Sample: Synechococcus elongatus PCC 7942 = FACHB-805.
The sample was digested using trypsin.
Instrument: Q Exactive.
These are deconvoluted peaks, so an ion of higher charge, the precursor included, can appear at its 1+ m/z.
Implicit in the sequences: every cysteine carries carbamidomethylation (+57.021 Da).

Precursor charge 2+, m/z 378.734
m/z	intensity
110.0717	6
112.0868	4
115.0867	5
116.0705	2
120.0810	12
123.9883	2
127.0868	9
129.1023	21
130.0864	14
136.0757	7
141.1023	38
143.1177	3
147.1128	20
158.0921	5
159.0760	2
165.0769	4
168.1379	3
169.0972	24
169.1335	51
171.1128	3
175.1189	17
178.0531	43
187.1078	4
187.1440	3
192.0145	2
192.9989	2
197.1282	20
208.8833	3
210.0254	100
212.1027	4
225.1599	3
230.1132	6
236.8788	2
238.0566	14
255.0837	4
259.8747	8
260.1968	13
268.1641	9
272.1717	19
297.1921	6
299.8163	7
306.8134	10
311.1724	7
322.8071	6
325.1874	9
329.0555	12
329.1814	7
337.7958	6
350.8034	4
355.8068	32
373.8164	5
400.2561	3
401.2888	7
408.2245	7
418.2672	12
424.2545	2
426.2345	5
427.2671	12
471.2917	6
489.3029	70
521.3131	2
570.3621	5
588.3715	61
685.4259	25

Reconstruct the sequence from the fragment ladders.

The precursor at m/z 378.734 with charge 2+ has a neutral mass of 755.453 Da.

Beginning at water plus a proton (19.018), read the y ions from the C-terminus:
y1 147.1128: +128.0950 = K
y2 260.1968: +113.0840 = L/I
y4 418.2672: +158.0704 = tentatively A + S, or G + T, order unknown
y5 489.3029: +71.0357 = A
y6 588.3715: +99.0686 = V
y7 685.4259: +97.0544 = P
The whole peptide (MH+) lies 71.03 above the last y ion, matching A

b series, read from the N-terminus, starting from a proton (1.007):
b2 169.0972: +168.0899 = tentatively A + P, order unknown
b3 268.1641: +99.0669 = V

Reading, N- to C-terminus: APVA[158.0704 Da]LK (unresolved stretches are given as masses). Mass does not tell L from I, so L stands for either.

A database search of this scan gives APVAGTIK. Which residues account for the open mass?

158.0704: GT, 158.069 by calculation
The peptide's calculated mass is 755.454 Da.

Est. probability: 99%
Peaks accounted for:
129.1023 y_1-18
130.0864 y_1-17
141.1023 a_2
147.1128 y_1
169.0972 b_2
212.1027 int(AGT-18)
230.1132 int(AGT)
260.1968 y_2
268.1641 b_3
325.1874 int(PVAG)
329.1814 int(VAGT)
400.2561 y_4-18
418.2672 y_4
426.2345 int(PVAGT)
471.2917 y_5-18
489.3029 y_5
570.3621 y_6-18
588.3715 y_6
685.4259 y_7